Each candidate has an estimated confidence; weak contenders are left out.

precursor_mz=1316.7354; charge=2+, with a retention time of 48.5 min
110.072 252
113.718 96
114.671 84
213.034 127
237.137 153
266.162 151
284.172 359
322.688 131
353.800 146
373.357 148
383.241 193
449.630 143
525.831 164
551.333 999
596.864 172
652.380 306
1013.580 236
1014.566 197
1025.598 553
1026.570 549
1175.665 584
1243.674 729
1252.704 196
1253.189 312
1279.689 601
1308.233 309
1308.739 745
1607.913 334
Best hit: KFVFRPELFDVTKPYITPAVHK
Assignment confidence: 0.90
PTMs: none
Chemical formula: C128H194N30O30
Monoisotopic mass: 2631.4577 Da
Mass error: -0.6 ppm
From protein: N(6)-adenine-specific methyltransferase METTL4 (METTL4, Q8N3J2)
Species: Homo sapiens
Precursor neutral mass: 2631.456 Da
Residues whose order the peaks leave open: F2-D10, V11-K13, P14-I16, P18-A19
Fragment ions:
m/z 110.072: imm. H
m/z 237.137: int. VH
m/z 266.162: y2-H2O
m/z 284.172: y2
m/z 383.241: y3
m/z 551.333: y5
m/z 652.380: y6
m/z 1025.598: y9
m/z 1243.674: b21²⁺
m/z 1252.704: y21²⁺
m/z 1279.689: b10
m/z 1308.233: precursor-NH3²⁺
m/z 1308.739: precursor-NH3²⁺+i
m/z 1607.913: b13

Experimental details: Sample: Homo sapiens. Proteins were digested with trypsin. Spectra were acquired by HCD fragmentation.